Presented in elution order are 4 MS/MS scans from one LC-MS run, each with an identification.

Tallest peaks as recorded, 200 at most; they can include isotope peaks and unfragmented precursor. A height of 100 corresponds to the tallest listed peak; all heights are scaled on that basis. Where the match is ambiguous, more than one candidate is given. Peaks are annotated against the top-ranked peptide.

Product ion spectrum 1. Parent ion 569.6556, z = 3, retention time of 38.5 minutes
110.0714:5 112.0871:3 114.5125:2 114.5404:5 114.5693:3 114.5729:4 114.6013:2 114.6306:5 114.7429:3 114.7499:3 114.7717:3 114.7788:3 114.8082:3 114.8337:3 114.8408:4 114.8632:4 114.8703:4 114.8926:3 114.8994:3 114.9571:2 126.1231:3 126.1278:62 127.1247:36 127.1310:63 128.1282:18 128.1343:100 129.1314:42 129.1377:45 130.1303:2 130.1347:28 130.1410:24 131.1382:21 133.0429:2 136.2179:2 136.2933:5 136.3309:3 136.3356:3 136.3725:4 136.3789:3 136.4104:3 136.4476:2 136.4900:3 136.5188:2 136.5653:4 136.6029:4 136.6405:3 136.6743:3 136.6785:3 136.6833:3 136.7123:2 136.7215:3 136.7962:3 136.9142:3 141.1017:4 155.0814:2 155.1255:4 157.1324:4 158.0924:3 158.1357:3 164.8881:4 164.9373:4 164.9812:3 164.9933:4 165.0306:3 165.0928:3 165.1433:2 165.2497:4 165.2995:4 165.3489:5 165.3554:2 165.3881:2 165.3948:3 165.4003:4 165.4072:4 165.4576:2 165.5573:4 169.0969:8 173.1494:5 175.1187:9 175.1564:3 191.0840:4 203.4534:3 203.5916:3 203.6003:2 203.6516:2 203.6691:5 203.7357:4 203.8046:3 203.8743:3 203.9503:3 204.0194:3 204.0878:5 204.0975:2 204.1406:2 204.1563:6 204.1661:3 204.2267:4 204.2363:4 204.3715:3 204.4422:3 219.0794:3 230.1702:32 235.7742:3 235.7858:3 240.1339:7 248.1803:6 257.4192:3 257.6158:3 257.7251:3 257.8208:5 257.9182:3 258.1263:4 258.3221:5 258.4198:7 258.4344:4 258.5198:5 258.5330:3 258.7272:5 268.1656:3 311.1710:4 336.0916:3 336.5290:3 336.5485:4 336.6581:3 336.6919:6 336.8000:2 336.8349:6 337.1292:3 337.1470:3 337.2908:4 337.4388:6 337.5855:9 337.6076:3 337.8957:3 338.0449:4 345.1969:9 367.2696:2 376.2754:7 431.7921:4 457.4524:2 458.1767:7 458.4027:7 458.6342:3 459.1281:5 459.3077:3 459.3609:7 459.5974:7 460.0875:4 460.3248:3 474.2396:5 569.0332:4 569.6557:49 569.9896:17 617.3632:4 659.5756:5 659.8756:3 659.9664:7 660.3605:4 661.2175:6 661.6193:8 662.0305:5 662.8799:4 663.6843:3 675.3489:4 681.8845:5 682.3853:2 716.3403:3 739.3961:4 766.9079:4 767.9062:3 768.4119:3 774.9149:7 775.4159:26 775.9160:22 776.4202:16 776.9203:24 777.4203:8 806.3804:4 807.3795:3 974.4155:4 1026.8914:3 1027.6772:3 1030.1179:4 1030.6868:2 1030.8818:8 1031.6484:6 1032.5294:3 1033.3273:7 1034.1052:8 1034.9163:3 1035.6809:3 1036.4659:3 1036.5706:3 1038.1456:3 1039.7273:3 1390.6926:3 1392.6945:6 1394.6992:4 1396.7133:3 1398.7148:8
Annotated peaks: 376.28 [y1 +K[TMT6plex]], 367.27 [y2++ +K[TMT6plex]], 431.79 [y3++ +E], 617.36 [y6++ +QNE], 681.88 [y7++ +E], 345.20 [b1 +[TMT6plex]-D], 474.24 [b2 +E], 716.34 [b4 +QN], 569.66 [precursor+++], 230.17 [whole tag], 126.12 [reporter ion], 126.13 [reporter ion], 127.12 [reporter ion], 127.13 [reporter ion], 128.13 [reporter ion], 128.13 [reporter ion], 129.13 [reporter ion], 129.14 [reporter ion], 130.13 [reporter ion], 130.13 [reporter ion], 130.14 [reporter ion], 131.14 [reporter ion], 569.99 [precursor+++ isotope], 682.39 [y7++ isotope]
Proposed sequence: [TMT6plex]-DEQNEEK[TMT6plex]K[TMT6plex]
Confidence: good, 90%
Mass error: -0.3 ppm
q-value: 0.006
Source protein: Myosin-10 (Myh10, Q61879)
Neutral mass: 1705.945 Da

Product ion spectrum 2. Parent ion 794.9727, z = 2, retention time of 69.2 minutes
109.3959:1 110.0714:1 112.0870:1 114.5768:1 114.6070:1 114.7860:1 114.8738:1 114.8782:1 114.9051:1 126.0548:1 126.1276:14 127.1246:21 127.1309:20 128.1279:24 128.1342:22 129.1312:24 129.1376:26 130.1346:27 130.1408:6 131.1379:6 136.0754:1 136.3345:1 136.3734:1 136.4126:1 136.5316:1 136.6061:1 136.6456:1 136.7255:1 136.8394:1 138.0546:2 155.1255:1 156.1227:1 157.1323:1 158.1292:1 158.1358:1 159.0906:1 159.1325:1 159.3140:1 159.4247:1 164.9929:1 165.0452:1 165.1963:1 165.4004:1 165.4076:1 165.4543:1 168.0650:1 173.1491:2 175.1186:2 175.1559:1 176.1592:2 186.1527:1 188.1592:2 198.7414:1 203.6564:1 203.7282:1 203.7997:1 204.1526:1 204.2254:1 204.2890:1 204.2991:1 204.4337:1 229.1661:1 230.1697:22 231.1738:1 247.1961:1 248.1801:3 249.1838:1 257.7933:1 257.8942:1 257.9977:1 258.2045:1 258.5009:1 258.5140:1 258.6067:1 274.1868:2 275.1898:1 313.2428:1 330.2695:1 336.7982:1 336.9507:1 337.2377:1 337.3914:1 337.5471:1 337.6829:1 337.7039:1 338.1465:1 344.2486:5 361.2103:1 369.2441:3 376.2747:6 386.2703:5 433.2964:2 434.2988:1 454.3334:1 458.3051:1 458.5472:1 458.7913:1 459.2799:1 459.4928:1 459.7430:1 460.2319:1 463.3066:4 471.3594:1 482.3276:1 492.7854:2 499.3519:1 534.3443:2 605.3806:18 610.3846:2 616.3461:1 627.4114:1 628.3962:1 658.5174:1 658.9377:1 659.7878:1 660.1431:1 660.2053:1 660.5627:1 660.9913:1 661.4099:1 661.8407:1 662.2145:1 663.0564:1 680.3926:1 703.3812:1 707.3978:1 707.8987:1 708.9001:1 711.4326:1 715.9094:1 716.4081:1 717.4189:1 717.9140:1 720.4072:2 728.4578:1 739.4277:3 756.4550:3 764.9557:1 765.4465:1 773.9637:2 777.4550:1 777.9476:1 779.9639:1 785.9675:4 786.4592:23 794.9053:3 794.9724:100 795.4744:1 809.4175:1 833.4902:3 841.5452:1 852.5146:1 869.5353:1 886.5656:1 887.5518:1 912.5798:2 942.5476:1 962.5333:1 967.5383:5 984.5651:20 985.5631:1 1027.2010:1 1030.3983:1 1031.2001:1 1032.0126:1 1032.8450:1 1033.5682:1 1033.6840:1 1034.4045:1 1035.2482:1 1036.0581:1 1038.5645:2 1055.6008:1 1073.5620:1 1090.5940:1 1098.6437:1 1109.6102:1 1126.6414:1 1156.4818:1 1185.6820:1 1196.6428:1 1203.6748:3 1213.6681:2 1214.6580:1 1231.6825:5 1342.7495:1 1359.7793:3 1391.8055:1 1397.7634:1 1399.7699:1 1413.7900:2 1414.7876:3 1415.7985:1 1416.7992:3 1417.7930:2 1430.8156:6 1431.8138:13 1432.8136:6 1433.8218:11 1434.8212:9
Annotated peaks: 376.27 [y1 +K[TMT6plex]], 463.31 [y2 +S], 534.34 [y3 +A], 605.38 [y4 +A], 720.41 [y5 +D], 833.49 [y6 +L], 962.53 [y7 +E], 1090.59 [y8 +Q], 1203.67 [y9 +L], 386.27 [b1 +[TMT6plex]-R], 499.35 [b2 +L], 627.41 [b3 +Q], 756.46 [b4 +E], 869.54 [b5 +L], 984.57 [b6 +D], 492.79 [b6++], 1055.60 [b7 +A], 1126.64 [b8 +A], 1213.67 [b9 +S], 703.38 [y5-NH3], 1073.56 [y8-NH3], 482.33 [b2-NH3], 610.38 [b3-NH3], 739.43 [b4-NH3], 852.51 [b5-NH3], 967.54 [b6-NH3], 1109.61 [b8-NH3], 1196.64 [b9-NH3], 471.36 [a2], 728.46 [a4], 841.55 [a5], 1098.64 [a8], 1185.68 [a9], 785.97 [precursor-H2O++], 786.46 [precursor-NH3++], 794.97 [precursor++], 112.09 [immonium R-NH3], 230.17 [whole tag], 126.13 [reporter ion], 127.12 [reporter ion], 127.13 [reporter ion], 128.13 [reporter ion], 128.13 [reporter ion], 129.13 [reporter ion], 129.14 [reporter ion], 130.13 [reporter ion], 130.14 [reporter ion], 131.14 [reporter ion], 231.17 [whole tag isotope], 795.47 [precursor++ isotope], 985.56 [b6 isotope]
Proposed sequence: [TMT6plex]-RLQELDAASK[TMT6plex]
Confidence: firm, 99%
Mass error: -2.6 ppm
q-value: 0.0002
Source protein: Clathrin light chain B (Cltb, Q6IRU5)
Neutral mass: 1587.931 Da

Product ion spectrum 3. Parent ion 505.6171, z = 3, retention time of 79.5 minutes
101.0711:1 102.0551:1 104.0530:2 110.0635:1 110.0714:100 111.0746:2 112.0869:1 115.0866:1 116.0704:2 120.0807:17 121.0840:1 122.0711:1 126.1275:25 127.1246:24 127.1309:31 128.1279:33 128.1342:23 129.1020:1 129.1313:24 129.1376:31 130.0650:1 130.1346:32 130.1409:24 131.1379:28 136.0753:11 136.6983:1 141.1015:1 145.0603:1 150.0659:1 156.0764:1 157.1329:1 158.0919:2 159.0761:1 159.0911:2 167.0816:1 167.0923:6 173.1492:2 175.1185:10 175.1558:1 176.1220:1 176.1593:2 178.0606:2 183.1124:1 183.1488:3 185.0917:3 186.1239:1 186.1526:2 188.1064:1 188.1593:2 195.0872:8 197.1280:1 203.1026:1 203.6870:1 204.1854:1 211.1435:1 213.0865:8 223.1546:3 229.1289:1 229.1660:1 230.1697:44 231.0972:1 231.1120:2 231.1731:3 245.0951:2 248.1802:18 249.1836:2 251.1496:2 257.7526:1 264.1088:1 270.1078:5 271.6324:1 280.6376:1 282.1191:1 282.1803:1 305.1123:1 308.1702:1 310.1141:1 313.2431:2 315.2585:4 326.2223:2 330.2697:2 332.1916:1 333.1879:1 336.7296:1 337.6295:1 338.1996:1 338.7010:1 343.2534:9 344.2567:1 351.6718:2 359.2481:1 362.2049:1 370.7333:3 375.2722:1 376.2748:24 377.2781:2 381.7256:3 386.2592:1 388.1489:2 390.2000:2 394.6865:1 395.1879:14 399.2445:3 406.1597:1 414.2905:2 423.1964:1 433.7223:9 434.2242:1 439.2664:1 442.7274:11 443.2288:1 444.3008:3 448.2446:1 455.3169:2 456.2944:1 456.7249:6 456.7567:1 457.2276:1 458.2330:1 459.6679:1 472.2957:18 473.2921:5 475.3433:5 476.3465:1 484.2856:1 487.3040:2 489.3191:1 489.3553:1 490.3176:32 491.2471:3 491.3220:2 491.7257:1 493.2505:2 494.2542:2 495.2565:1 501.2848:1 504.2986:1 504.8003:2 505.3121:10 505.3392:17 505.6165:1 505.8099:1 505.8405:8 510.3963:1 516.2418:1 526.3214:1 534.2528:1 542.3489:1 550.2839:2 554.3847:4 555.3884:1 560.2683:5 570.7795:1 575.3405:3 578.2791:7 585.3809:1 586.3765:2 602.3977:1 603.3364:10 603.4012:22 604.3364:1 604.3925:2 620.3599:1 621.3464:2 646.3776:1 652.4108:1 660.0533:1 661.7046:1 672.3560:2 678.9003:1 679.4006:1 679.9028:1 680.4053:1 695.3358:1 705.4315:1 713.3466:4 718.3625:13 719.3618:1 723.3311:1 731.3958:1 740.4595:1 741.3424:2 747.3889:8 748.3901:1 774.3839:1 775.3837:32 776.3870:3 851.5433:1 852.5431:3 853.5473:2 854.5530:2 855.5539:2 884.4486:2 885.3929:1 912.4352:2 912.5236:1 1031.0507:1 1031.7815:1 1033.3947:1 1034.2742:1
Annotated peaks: 376.27 [y1 +K[TMT6plex]], 490.32 [y2 +N], 603.40 [y3 +L], 740.46 [y4 +H], 370.73 [y4++], 399.24 [y5++ +G], 456.76 [y6++ +D], 343.25 [b1 +[TMT6plex]-L], 472.30 [b2 +E], 603.34 [b3 +M], 718.36 [b4 +D], 775.38 [b5 +G], 912.44 [b6 +H], 456.72 [b6++], 359.25 [y1-NH3], 473.29 [y2-NH3], 586.38 [y3-NH3], 448.24 [y6-NH3++], 315.26 [a1], 444.30 [a2], 575.34 [a3], 747.39 [a5], 884.45 [a6], 505.62 [precursor+++], 167.09 [int GH-CO], 195.09 [int GH], 223.15 [int HL-CO], 251.15 [int HL], 308.17 [int GHL], 310.11 [int DGH], 423.20 [int DGHL], 102.06 [immonium E], 104.05 [immonium M], 110.07 [immonium H], 230.17 [whole tag], 126.13 [reporter ion], 127.12 [reporter ion], 127.13 [reporter ion], 128.13 [reporter ion], 128.13 [reporter ion], 129.13 [reporter ion], 129.14 [reporter ion], 130.13 [reporter ion], 130.14 [reporter ion], 131.14 [reporter ion], 111.07 [immonium H isotope], 231.17 [whole tag isotope], 344.26 [b1 isotope], 377.28 [y1 isotope], 457.23 [b6++ isotope], 491.32 [y2 isotope], 604.34 [b3 isotope], 719.36 [b4 isotope], 748.39 [a5 isotope], 776.39 [b5 isotope]
Proposed sequence: [TMT6plex]-LEMDGHLNK[TMT6plex]
Confidence: firm, 99%
Mass error: -2.2 ppm
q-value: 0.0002
Source protein: 45 kDa calcium-binding protein (Sdf4, Q61112)
Neutral mass: 1513.829 Da

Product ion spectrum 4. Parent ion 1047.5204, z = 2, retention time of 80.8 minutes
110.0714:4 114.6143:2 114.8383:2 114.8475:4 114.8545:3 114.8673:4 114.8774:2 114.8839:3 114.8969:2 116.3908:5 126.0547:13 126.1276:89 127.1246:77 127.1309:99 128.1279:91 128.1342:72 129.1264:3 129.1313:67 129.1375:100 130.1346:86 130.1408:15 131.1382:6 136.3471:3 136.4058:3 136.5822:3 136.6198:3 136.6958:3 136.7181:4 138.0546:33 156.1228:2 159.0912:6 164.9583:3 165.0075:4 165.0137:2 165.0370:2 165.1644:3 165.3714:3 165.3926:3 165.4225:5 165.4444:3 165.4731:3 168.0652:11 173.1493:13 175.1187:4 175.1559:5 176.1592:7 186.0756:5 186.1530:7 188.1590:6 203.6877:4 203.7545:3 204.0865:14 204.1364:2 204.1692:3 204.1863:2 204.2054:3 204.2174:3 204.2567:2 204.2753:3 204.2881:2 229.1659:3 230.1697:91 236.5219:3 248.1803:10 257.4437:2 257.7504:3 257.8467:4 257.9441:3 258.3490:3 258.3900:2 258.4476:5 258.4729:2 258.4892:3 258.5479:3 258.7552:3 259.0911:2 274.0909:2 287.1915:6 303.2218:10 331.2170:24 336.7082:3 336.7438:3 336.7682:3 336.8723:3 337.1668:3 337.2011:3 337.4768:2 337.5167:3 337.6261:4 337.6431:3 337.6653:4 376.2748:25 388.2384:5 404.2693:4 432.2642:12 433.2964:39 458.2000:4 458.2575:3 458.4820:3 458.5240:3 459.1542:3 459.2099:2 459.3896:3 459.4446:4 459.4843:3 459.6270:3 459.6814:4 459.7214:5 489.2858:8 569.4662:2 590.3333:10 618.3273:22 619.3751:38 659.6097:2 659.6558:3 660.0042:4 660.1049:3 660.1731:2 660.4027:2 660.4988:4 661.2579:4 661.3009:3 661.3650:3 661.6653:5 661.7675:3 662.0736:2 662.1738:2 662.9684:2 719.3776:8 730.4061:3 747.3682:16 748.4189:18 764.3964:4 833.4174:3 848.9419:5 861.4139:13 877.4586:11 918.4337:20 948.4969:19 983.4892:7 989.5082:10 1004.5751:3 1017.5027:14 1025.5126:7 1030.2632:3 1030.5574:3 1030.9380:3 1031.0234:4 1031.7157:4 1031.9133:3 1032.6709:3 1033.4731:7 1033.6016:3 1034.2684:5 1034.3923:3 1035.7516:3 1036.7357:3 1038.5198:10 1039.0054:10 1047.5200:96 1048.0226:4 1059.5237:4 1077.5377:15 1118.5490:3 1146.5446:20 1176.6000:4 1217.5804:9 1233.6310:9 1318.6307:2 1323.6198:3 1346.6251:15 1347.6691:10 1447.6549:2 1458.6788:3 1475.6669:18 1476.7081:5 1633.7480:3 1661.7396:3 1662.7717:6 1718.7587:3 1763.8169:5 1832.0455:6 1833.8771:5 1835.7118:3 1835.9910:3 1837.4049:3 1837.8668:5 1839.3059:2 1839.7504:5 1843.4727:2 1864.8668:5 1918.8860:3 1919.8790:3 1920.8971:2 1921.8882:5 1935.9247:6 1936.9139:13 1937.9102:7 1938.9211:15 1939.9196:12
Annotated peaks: 376.27 [y1 +K[TMT6plex]], 433.30 [y2 +G], 619.38 [y3 +W], 748.42 [y4 +E], 877.46 [y5 +E], 948.50 [y6 +A], 1077.54 [y7 +E], 1176.60 [y8 +V], 1233.63 [y9 +G], 1347.67 [y10 +N], 1476.71 [y11 +E], 1662.77 [y13 +GE], 1763.82 [y14 +T], 331.22 [b1 +[TMT6plex]-T], 432.26 [b2 +T], 489.29 [b3 +G], 618.33 [b4 +E], 747.37 [b5 +E], 861.41 [b6 +N], 918.43 [b7 +G], 1017.50 [b8 +V], 1146.54 [b9 +E], 1217.58 [b10 +A], 1346.63 [b11 +E], 1475.67 [b12 +E], 1661.74 [b13 +W], 1718.76 [b14 +G], 730.41 [y4-H2O], 1059.52 [y7-H2O], 303.22 [a1], 404.27 [a2], 590.33 [a4], 719.38 [a5], 833.42 [a6], 989.51 [a8], 1118.55 [a9], 1318.63 [a11], 1633.75 [a13], 1038.52 [precursor-H2O++], 1039.01 [precursor-NH3++], 1047.52 [precursor++], 259.09 [int EE], 159.09 [immonium W], 230.17 [whole tag], 126.13 [reporter ion], 127.12 [reporter ion], 127.13 [reporter ion], 128.13 [reporter ion], 128.13 [reporter ion], 129.13 [reporter ion], 129.13 [reporter ion], 129.14 [reporter ion], 130.13 [reporter ion], 130.14 [reporter ion], 131.14 [reporter ion], 1048.02 [precursor++ isotope]
Proposed sequence: [TMT6plex]-TTGEENGVEAEEWGK[TMT6plex]
Confidence: firm, 99%
Mass error: -2.7 ppm
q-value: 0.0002
Source protein: Dynamin-1-like protein (Dnm1l, Q8K1M6)
Neutral mass: 2093.026 Da

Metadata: The sample comes from Mus musculus. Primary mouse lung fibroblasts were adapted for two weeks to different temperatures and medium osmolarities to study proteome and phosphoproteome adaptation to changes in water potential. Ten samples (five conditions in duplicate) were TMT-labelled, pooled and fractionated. Sample details: material: primary lung fibroblasts; tmt channels: control, hypoosmotic, hyperosmotic, low temperature, high temperature (duplicates) mixed in one run. The proteins underwent trypsin digestion. Mass spectrometer Q Exactive, fragmentation HCD.